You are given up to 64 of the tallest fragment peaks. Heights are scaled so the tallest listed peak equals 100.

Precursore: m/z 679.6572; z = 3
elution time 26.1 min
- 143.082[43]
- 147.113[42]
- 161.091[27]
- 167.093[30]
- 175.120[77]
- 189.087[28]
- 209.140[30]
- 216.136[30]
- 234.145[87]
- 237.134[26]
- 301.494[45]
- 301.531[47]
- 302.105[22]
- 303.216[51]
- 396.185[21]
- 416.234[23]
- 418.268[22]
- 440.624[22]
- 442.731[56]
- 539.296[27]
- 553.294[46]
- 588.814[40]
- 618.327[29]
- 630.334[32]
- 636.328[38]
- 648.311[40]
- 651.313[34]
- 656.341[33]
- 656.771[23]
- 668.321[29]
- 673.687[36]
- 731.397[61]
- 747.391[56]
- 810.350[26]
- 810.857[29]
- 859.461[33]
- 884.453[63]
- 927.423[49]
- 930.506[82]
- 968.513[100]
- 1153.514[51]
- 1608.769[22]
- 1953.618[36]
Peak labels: y1 +K = 147.113, y2 +S = 234.145, y4 +AL = 418.268, y6 +DD = 648.311, y7 +V = 747.391, y8 +H = 884.453, y8++ = 442.731, b2 +ST = 189.087, b9 = 927.423, b11 +PE = 1153.514, b15++ = 810.350, y2-H2O = 216.136, y12-H2O++ = 668.321, a2 = 161.091, b15++ M+1 = 810.857
Possible identities:
* STTGTHVENPEHVDDALSK (probable)
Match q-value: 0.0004 | Precursor neutral mass: 2035.950 Da | Order taken from the database: S1-T2, T3-N9, P10-E11, A16-L17
Probable second peptide in the scan: QREEIIAAGHAQIEADRK [z=3] - y2 = 303.216, b5 = 656.341, y7 = 859.461, y8 = 930.506, b9 = 968.513

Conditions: The sample was prepared from Streptomyces peucetius subsp. caesius. The proteins were cleaved with trypsin. Data were collected with HCD fragmentation on Q Exactive HF.